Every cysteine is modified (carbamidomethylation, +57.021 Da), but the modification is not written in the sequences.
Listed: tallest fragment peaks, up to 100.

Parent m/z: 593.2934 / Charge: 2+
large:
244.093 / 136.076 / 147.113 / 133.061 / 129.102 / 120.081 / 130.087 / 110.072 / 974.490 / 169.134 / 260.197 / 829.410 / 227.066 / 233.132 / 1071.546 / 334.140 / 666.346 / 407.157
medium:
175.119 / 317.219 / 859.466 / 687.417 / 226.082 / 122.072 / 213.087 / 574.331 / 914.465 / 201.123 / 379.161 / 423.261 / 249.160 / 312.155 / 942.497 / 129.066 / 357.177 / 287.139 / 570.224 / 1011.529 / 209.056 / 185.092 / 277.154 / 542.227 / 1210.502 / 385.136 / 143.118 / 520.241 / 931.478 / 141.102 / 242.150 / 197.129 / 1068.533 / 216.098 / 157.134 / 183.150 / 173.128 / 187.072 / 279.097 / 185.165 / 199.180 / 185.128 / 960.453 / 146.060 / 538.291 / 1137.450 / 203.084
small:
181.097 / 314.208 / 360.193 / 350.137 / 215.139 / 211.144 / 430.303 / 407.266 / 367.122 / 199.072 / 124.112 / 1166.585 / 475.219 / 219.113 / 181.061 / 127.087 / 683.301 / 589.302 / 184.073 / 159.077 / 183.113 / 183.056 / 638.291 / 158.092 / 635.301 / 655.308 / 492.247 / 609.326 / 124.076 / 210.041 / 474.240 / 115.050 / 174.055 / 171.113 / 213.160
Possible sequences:
  DQLYGADYIK	99%
Molecular formula: C54H80N12O18; Calculated mass: 1184.5714 Da; Matched intensity: 40%; Backbone bonds with an ion: 8 of 9; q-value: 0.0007; Order taken from the database: D1-Q2
Fragment annotation: 147.113 (y1) | 260.197 (y2) | 423.261 (y3) | 538.291 (y4) | 609.326 (y5) | 666.346 (y6) | 829.410 (y7) | 942.497 (y8) | 244.093 (b2) | 357.177 (b3) | 520.241 (b4) | 129.102 (y1-H2O) | 130.087 (y1-NH3) | 226.082 (b2-H2O) | 227.066 (b2-NH3) | 216.098 (a2) | 492.247 (a4) | 350.137 (internal ADY) | 407.157 (internal YGAD) | 136.076 (immonium Y)

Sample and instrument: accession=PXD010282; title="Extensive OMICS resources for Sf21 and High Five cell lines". The study covers Spodoptera frugiperda and Trichoplusia ni. Conditions of this sample: strain: Sf21; material: cells; extract: tryptic peptides, high pH reversed-phase prefractionated; method: MaxQuant Andromeda peak list, HCD FTMS. The protease used was trypsin. The software merged each recognised isotope cluster into one peak at charge 1.